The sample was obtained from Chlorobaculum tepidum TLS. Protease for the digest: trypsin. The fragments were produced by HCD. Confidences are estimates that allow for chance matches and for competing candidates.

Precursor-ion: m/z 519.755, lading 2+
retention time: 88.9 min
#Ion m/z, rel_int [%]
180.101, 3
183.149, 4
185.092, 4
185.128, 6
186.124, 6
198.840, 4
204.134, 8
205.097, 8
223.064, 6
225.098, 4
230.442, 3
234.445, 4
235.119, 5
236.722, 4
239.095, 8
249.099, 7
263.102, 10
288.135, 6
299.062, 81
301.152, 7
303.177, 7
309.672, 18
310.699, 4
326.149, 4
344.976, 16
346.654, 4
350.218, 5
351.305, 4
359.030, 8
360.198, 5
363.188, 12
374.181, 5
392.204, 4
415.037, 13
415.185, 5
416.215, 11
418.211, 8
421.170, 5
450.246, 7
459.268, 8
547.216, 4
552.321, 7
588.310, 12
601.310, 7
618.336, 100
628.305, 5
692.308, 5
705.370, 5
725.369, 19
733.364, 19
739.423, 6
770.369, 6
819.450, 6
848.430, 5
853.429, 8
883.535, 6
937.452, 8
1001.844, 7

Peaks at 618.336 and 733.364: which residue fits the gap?
The peaks are 115.028 apart, matching aspartate (D) with residue mass 115.027.

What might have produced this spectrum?
#1 TGFDPAFGAR - 99%

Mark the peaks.
y3 = 303.177, y4 = 450.246, y6 = 618.336, y6 2+ = 309.672, y7 = 733.364, y9 = 937.452, b4 = 421.170, y6-NH3 = 601.310, b3-H2O = 288.135

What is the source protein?
Probable chaperone protein ClpB 1 (clpB1, Q8KG79), residues 386 to 395.